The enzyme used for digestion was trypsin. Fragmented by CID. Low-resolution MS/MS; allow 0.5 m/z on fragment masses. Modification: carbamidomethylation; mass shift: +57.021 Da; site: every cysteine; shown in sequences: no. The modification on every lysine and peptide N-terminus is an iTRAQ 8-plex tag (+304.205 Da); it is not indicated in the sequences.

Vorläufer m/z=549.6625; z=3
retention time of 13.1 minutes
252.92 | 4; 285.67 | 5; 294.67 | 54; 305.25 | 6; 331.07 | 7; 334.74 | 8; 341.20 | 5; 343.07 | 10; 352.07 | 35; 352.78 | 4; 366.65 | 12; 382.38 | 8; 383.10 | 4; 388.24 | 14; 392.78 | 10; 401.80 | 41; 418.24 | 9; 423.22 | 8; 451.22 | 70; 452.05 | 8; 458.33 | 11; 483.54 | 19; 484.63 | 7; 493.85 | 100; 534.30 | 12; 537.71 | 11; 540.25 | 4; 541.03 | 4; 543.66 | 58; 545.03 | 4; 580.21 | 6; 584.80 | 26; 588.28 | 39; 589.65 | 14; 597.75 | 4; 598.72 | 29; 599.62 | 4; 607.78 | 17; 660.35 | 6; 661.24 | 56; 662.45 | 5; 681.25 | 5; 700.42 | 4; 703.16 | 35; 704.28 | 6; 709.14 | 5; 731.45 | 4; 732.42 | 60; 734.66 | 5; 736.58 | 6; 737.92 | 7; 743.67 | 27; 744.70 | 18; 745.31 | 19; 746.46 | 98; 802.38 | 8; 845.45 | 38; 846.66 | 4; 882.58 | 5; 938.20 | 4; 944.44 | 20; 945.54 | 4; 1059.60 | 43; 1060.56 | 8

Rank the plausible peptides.
LQDAIVDHK, 99%

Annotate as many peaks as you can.
y2^2 at 294.67 | y3^2 at 352.07 | b4^2 at 366.65 | y4-18^2 at 392.78 | y4^2 at 401.80 | b1 at 418.24 | b5^2 at 423.22 | y1 at 451.22 | y1 iso1 at 452.05 | y5^2 at 458.33 | y6^2 at 493.85 | p-18^3 at 543.66 | y2 at 588.28 | b8-18^2 at 589.65 | b8^2 at 598.72 | b3 at 661.24 | y3 at 703.16 | y3 iso1 at 704.28 | b4 at 732.42 | y4 at 802.38 | b5 at 845.45 | b6 at 944.44 | b6 iso1 at 945.54 | b7 at 1059.60 | b7 iso1 at 1060.56

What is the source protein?
Eisosome protein 1 (EIS1, Q05050), residues 572 to 580.

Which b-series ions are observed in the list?
b1, b3, b4, b5, b6, b7 and b8.